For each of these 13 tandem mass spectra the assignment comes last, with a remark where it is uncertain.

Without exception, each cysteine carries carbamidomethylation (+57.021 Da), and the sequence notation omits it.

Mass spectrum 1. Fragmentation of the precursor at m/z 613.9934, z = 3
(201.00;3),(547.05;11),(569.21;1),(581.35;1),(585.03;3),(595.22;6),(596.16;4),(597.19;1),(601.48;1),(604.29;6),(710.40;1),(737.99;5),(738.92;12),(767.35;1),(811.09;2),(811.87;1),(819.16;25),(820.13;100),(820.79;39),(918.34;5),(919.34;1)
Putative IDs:
- SIYGEK[+4.0251]FEDENFILK[+4.0251], probability 85%
- other, probability 15%
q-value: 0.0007; Species: Homo sapiens
Ions assigned: y12++ at 738.92, y13++ +Y at 820.13, y14+++ +I at 585.03, b2 +SI at 201.00

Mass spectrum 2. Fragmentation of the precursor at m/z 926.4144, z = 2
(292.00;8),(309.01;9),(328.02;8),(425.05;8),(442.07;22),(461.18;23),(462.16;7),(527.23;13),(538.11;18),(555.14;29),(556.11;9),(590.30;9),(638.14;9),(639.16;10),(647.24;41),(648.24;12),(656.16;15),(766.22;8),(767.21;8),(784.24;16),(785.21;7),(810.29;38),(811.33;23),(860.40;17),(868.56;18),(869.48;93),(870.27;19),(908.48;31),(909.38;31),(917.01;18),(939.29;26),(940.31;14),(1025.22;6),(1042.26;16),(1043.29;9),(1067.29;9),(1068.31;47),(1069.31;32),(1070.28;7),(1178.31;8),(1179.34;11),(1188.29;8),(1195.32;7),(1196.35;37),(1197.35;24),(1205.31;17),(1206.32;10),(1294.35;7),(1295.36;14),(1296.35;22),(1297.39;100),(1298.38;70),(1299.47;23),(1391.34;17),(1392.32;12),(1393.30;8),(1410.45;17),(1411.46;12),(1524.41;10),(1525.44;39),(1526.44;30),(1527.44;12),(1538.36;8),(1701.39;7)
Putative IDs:
- NPDDITQEEYGEFYK[+4.0251], probability 99%
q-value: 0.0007; Species: Homo sapiens
Ions assigned: y3 +FYK[+4.0251] at 461.18, y4 +E at 590.30, y5 +G at 647.24, y6 +Y at 810.29, y7 +E at 939.29, y8 +E at 1068.31, y9 +Q at 1196.35, y10 +T at 1297.39, y11 +I at 1410.45, y12 +D at 1525.44, y14++ +PD at 869.48, b4 at 442.07, b5 +I at 555.14, b6 +T at 656.16, b7 +Q at 784.24, b9 +EE at 1042.26, b10 +Y at 1205.31, b12 +GE at 1391.34, b13 +F at 1538.36, b14 +Y at 1701.39, y9-H2O at 1178.31, y9-NH3 at 1179.34, y14-H2O++ at 860.40, b3-H2O at 309.01, b4-NH3 at 425.05, b5-NH3 at 538.11, b6-H2O at 638.14, b6-NH3 at 639.16, b7-H2O at 766.22, b9-NH3 at 1025.22, b10-NH3 at 1188.29, y3 13C at 462.16, b5 13C at 556.11, y5 13C at 648.24, b7 13C at 785.21, y6 13C at 811.33, y7 13C at 940.31, b9 13C at 1043.29, y8 13C at 1069.31, y9 13C at 1197.35, b10 13C at 1206.32, y10 13C at 1298.38, b12 13C at 1392.32, y11 13C at 1411.46, y12 13C at 1526.44

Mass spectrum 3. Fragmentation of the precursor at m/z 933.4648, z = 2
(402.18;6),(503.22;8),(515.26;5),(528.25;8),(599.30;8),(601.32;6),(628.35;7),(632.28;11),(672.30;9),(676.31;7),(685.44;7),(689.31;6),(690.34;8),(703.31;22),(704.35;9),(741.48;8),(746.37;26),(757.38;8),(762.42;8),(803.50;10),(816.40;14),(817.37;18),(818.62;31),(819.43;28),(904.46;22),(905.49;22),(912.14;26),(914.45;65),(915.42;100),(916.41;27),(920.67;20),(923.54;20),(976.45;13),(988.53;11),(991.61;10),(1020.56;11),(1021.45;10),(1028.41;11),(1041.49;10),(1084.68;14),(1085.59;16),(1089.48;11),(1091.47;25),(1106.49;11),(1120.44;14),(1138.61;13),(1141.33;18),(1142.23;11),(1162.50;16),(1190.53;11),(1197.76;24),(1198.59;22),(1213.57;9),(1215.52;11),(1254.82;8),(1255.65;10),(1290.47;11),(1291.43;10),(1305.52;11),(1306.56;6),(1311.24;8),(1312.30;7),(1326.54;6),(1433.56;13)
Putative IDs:
- FGVEQDVDMVFASFIR[+6.0201], probability 90%
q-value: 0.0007; Species: Homo sapiens
Ions assigned: y4 at 528.25, y5 +A at 599.30, y6 +F at 746.37, y8 +MV at 976.45, y9 +D at 1091.47, y10 +V at 1190.53, y11 +D at 1305.52, y12 +Q at 1433.56, b6 at 676.31, b10 at 1120.44, b7-H2O at 757.38, y11 13C at 1306.56

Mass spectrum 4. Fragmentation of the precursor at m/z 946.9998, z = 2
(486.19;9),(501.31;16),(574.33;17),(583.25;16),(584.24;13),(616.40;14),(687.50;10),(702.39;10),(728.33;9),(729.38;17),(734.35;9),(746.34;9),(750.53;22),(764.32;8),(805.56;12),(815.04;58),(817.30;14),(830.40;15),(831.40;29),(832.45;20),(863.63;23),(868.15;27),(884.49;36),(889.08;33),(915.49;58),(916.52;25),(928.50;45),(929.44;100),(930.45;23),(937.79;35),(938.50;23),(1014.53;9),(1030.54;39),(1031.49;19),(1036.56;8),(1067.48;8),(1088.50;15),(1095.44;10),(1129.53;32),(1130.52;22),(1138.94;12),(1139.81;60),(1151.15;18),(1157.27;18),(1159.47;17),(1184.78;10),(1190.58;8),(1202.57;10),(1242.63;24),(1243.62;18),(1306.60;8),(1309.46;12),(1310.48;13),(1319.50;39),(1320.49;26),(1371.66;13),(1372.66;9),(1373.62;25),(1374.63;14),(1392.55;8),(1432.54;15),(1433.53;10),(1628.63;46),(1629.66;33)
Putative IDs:
- AGK[+8.0142]PVICATQMLESMIK[+8.0142], probability 65%
- other, probability 35%
Ions assigned: y4 at 486.19, y6 +LE at 728.33, y9 +TQM at 1088.50, y10 +A at 1159.47, y11 +C at 1319.50, y12 +I at 1432.54, y14 +PV at 1628.63, y14++ at 815.04, b6 at 574.33, b7 +C at 734.35, b8 +A at 805.56, parent-H2O++ at 937.79, y11 13C at 1320.49, y12 13C at 1433.53, y14 13C at 1629.66

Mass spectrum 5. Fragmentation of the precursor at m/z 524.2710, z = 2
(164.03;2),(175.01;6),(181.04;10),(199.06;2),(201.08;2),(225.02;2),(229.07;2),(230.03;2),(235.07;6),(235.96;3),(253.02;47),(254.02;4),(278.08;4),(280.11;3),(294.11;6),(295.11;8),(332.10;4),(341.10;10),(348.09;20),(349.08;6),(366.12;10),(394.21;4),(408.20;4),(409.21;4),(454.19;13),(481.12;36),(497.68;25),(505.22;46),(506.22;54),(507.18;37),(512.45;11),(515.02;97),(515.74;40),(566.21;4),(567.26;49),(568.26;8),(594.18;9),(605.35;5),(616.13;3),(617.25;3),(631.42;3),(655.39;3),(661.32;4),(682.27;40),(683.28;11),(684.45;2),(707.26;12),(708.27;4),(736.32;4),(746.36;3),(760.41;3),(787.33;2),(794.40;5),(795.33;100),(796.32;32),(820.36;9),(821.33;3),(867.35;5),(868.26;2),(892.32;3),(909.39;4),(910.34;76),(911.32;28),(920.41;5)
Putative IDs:
- HDLDLICR[+6.0201], probability 99%
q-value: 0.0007
Ions assigned: y1 +R[+6.0201] at 181.04, y2 +C at 341.10, y3 +I at 454.19, y4 +L at 567.26, y5 +D at 682.27, y6 +L at 795.33, y7 +D at 910.34, b2 +HD at 253.02, b3 +L at 366.12, b4 +D at 481.12, b5 +L at 594.18, b6 +I at 707.26, b7 +C at 867.35, y1-NH3 at 164.03, y7-H2O at 892.32, b2-H2O at 235.07, b3-H2O at 348.09, a2 at 225.02, a5 at 566.21, parent-H2O++ at 515.02, y4 13C at 568.26, y5 13C at 683.28, b6 13C at 708.27, y6 13C at 796.32, b7 13C at 868.26, y7 13C at 911.32

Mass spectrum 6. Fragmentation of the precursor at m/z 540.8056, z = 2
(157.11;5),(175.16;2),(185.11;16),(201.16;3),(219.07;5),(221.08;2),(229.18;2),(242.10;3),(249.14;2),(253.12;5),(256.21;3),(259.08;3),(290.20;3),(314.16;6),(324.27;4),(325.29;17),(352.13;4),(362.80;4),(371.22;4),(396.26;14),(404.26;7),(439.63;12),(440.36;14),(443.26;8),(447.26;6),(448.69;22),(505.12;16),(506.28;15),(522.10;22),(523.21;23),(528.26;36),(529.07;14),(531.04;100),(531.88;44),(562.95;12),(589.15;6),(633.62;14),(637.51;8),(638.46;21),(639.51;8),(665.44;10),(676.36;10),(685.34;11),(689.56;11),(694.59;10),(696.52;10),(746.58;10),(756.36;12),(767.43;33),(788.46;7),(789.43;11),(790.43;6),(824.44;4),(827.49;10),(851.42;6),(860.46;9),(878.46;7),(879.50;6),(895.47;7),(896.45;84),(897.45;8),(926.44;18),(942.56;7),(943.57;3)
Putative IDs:
- ALEEELAGLK[+8.0142], probability 99%
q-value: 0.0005; Species: Homo sapiens
Ions assigned: y3 +GLK[+8.0142] at 325.29, y4 +A at 396.26, y6 +EL at 638.46, y7 +E at 767.43, y8 +E at 896.45, y8++ at 448.69, b2 +AL at 185.11, b3 +E at 314.16, b4 +E at 443.26, b6 +EL at 685.34, b7 +A at 756.36, b9 +GL at 926.44, y8-H2O at 878.46, a2 at 157.11, y6 13C at 639.51, y8 13C at 897.45

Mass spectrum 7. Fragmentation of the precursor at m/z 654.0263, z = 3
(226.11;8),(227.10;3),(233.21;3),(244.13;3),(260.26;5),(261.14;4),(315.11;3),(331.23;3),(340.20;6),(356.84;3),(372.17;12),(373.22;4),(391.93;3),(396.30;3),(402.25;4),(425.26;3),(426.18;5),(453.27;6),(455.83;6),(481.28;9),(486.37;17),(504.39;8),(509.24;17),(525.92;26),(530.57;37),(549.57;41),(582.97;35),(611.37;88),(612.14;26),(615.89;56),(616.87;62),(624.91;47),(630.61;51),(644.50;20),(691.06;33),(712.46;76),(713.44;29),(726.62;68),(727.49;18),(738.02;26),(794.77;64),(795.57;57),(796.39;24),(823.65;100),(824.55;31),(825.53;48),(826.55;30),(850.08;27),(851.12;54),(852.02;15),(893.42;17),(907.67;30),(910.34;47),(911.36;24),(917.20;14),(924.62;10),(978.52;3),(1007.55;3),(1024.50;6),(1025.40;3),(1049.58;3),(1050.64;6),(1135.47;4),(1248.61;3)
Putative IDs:
- AGWGHASENPKLPELLLK, probability 99%
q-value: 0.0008; Species: Homo sapiens; Termini: one end was not made by the enzyme
Ions assigned: y2 +LK at 260.26, y4 +LL at 486.37, y6 +PE at 712.46, y6++ at 356.84, y7 +L at 825.53, y9 +PK at 1050.64, y9++ at 525.92, y10++ +N at 582.97, y12++ +SE at 691.06, y13++ +A at 726.62, y14+++ +H at 530.57, y15++ +G at 823.65, y15+++ at 549.57, y16+++ +W at 611.37, y17+++ +G at 630.61, b3 +AGW at 315.11, b4 +G at 372.17, b5 +H at 509.24, b9 at 910.34, b9++ at 455.83, b10 +P at 1007.55, b10++ at 504.39, b11 +K at 1135.47, b12 +L at 1248.61, b12++ at 624.91, b14++ +PE at 738.02, b16++ +LL at 851.12, b17++ +L at 907.67, b9-NH3 at 893.42, a5 at 481.28, b15++ or y14++ at 794.77, y6 13C at 713.44, y7 13C at 826.55, b9 13C at 911.36

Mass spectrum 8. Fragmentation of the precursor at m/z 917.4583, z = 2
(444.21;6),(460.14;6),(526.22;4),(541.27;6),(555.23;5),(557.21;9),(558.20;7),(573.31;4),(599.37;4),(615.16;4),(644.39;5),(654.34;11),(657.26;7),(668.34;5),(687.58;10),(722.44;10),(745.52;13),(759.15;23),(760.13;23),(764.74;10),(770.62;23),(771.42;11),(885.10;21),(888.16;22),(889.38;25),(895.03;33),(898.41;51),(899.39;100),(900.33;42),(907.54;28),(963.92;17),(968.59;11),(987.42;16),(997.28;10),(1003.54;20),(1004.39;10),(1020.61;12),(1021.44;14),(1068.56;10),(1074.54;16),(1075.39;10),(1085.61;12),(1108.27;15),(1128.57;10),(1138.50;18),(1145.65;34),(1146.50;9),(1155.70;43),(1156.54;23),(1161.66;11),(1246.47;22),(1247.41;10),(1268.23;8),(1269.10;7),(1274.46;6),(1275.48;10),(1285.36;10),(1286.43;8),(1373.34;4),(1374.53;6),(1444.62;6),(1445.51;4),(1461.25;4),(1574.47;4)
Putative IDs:
- NTEDKGDSLDSVEALIK, probability 99%
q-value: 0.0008; Species: Homo sapiens; Termini: one end was not made by the enzyme
Ions assigned: y4 at 444.21, y5 +E at 573.31, y9 at 987.42, y10 +S at 1074.54, y12 +GD at 1246.47, y13 +K at 1374.53, y14++ +D at 745.52, b4 at 460.14, b7 +KGD at 760.13, b15 at 1574.47, y5-H2O at 555.23, y6-H2O at 654.34, b13-NH3 at 1373.34, y12 13C at 1247.41

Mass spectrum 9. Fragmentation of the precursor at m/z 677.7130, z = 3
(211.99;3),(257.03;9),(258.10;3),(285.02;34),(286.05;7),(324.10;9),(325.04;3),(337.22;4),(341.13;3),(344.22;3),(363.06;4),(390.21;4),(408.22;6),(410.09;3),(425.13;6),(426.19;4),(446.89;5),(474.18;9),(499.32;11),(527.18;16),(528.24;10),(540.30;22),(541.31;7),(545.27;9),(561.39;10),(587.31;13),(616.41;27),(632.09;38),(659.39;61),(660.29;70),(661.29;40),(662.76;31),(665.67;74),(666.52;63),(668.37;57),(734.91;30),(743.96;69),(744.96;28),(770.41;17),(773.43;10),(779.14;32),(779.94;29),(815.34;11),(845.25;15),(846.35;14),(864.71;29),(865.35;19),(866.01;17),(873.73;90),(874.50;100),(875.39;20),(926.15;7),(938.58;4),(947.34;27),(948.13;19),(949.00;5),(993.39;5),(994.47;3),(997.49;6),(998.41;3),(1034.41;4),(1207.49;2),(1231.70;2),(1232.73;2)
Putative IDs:
- HFGK[+4.0251]APGTPHSHTK[+4.0251]PYVR[+6.0201], probability 99%
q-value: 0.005; Species: Homo sapiens
Ions assigned: y4 at 540.30, y6 +TK[+4.0251] at 773.43, y8 +SH at 997.49, y8++ at 499.32, y10 +PH at 1231.70, y10++ at 616.41, y13++ +PGT at 743.96, y14++ +A at 779.14, y15++ +K[+4.0251] at 845.25, y16++ +G at 874.50, y17++ +F at 947.34, y17+++ at 632.09, b2 +HF at 285.02, b4 +GK[+4.0251] at 474.18, b5 +A at 545.27, b10 at 1034.41, b11++ +S at 561.39, b17++ at 926.15, y13-H2O++ at 734.91, y14-H2O++ at 770.41, y17-H2O++ at 938.58, b3-H2O at 324.10, b5-H2O at 527.18, a2 at 257.03, y4 13C at 541.31, y8 13C at 998.41

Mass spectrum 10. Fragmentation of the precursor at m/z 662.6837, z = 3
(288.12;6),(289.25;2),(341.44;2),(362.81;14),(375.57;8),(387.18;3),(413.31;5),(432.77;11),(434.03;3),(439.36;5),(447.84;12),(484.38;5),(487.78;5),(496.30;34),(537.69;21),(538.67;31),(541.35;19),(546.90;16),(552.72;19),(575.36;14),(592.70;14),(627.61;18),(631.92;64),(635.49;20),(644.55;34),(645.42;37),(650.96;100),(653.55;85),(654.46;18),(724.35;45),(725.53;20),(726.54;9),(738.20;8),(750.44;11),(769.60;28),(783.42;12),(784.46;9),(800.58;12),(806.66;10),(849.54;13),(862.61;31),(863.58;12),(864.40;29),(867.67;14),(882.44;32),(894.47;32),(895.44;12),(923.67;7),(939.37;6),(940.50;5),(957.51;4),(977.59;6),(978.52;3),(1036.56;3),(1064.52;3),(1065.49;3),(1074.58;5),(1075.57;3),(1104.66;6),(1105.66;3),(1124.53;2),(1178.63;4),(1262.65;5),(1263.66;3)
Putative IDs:
- VR[+6.0201]EEIFNPLGTPSQNM[+15.9949]K[+4.0251], probability 90%
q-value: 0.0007; Species: Homo sapiens
Ions assigned: y6 at 724.35, y6++ at 362.81, y7++ +T at 413.31, y8 +G at 882.44, y10++ +PL at 546.90, y15++ at 862.61, b7 at 894.47, b7++ at 447.84, b8++ +P at 496.30, b9 +L at 1104.66, b9++ at 552.72, b11 +GT at 1262.65, b11++ at 631.92, y8-H2O at 864.40, y8-H2O++ at 432.77, y9-H2O at 977.59, y10-H2O at 1074.58, y6 13C at 725.53, b7 13C at 895.44, b9 13C at 1105.66, b11 13C at 1263.66

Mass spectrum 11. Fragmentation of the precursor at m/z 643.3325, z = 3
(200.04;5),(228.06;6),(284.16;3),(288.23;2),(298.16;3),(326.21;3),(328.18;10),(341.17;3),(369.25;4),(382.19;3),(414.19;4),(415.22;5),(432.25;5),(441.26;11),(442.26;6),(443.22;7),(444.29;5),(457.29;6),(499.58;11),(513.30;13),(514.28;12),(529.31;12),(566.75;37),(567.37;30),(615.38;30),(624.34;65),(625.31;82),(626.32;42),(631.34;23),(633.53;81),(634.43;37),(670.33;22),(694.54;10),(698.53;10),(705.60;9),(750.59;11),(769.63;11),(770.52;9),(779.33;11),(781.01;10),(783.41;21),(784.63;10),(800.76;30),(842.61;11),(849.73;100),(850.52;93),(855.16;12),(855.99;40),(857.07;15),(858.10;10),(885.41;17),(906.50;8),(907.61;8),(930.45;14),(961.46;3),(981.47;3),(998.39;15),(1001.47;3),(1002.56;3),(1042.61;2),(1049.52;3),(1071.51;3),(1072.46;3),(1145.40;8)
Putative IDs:
- DQEGQDVLLFIDNIFR[+6.0201], probability 75%
- other, probability 25%
Ions assigned: y2 +FR[+6.0201] at 328.18, y3 +I at 441.26, y5 +DN at 670.33, y6 +I at 783.41, y7 +F at 930.45, b8 at 885.41, b8++ at 443.22, b9 +L at 998.39, b9++ at 499.58, b10 +F at 1145.40, b14++ at 800.76, y8-H2O++ at 513.30, y13-H2O++ at 769.63, b9-NH3 at 981.47

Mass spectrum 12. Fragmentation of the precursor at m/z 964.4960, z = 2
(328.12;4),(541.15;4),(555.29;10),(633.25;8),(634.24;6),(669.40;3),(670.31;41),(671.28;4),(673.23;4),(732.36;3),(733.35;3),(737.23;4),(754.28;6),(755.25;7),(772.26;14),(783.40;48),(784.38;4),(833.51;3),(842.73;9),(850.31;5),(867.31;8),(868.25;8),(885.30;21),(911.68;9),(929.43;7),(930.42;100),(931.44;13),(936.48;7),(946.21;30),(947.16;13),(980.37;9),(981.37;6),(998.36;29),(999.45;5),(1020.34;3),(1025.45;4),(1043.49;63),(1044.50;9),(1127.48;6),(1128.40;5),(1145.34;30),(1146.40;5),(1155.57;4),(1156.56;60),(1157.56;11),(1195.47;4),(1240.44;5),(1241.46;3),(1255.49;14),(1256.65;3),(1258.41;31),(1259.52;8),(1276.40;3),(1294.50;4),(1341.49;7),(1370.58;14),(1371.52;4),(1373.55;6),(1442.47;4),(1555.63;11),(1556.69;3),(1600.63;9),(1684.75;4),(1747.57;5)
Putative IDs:
- DQEGQDVLLFIDNIFR[+6.0201], probability 99%
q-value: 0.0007; Species: Homo sapiens
Ions assigned: y2 +FR[+6.0201] at 328.12, y4 +NI at 555.29, y5 +D at 670.31, y6 +I at 783.40, y7 +F at 930.42, y8 +L at 1043.49, y9 +L at 1156.56, y10 +V at 1255.49, y11 +D at 1370.58, y13 +GQ at 1555.63, y14 +E at 1684.75, y14++ at 842.73, b6 at 673.23, b7 +V at 772.26, b8 +L at 885.30, b9 +L at 998.36, b10 +F at 1145.34, b11 +I at 1258.41, b12 +D at 1373.55, b14 +NI at 1600.63, b15 +F at 1747.57, y8-H2O at 1025.45, b5-NH3 at 541.15, b7-H2O at 754.28, b7-NH3 at 755.25, b8-H2O at 867.31, b9-H2O at 980.37, b10-H2O at 1127.48, b11-H2O at 1240.44, y5 13C at 671.28, y6 13C at 784.38, y7 13C at 931.44, b9 13C at 999.45, y8 13C at 1044.50, b10 13C at 1146.40, y9 13C at 1157.56, y10 13C at 1256.65, b11 13C at 1259.52, y11 13C at 1371.52, y13 13C at 1556.69

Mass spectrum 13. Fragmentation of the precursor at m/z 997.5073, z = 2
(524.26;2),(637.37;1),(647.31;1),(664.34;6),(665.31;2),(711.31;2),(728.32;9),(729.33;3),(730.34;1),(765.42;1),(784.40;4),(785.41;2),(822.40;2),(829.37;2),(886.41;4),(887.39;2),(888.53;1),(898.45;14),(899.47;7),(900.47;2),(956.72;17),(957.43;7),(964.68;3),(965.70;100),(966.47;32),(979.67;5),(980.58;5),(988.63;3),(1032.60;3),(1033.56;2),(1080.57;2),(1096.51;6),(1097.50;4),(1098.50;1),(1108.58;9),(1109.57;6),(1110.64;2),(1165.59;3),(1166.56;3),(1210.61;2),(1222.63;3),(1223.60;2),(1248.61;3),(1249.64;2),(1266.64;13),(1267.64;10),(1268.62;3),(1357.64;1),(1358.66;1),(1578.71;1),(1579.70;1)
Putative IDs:
- VR[+10.0083]EEIFNPLGTPSQNM[+15.9949]K[+8.0142], probability 99%
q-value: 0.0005; Species: Homo sapiens
Ions assigned: y6 at 728.32, y7 +T at 829.37, y8 +G at 886.41, y10 +PL at 1096.51, y11 +N at 1210.61, b4 at 524.26, b5 +I at 637.37, b6 +F at 784.40, b7 +N at 898.45, b9 +PL at 1108.58, b10 +G at 1165.59, b11 +T at 1266.64, b11-H2O at 1248.61, a9 at 1080.57, parent-H2O++ at 988.63, y6 13C at 729.33, b6 13C at 785.41, y8 13C at 887.39, b7 13C at 899.47, y10 13C at 1097.50, b9 13C at 1109.57, b10 13C at 1166.56, b11 13C at 1267.64

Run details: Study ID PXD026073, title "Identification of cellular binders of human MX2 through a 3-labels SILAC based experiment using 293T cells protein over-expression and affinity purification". organism=Homo sapiens. Digestion enzyme: trypsin. Which instrument? LTQ Orbitrap Velos. Fragments were measured at unit resolution, so match them within 0.5 m/z.